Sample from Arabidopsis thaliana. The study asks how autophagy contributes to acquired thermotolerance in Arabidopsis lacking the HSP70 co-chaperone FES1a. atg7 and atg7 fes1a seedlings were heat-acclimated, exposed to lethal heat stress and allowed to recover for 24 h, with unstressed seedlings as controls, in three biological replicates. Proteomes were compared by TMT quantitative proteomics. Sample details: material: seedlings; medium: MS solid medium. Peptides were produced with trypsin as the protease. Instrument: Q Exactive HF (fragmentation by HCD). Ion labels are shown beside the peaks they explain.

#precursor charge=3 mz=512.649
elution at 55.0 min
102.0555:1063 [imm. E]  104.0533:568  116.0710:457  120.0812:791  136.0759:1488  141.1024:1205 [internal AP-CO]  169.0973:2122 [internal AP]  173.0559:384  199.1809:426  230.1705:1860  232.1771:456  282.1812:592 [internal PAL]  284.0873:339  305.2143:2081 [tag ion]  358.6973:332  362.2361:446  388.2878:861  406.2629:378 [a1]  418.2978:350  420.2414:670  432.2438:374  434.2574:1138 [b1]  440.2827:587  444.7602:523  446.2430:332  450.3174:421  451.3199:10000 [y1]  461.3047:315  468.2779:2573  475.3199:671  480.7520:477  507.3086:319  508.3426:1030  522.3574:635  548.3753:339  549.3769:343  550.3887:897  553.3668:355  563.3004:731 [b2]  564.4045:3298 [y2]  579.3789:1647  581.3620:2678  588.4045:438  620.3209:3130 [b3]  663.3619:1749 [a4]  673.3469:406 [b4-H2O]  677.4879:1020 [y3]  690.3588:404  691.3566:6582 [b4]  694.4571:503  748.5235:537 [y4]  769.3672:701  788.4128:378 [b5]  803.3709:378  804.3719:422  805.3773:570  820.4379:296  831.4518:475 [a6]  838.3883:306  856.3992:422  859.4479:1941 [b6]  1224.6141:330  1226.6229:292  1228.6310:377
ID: (+304.21)-EEGAPALLK(+304.21) 99%
Theoretical neutral mass: 1534.9216 Da | Matched intensity: 57% | Backbone bonds with an ion: 8 of 8 | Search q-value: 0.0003 | Measured neutral mass: 1534.925 Da | Stretches of unproven order: none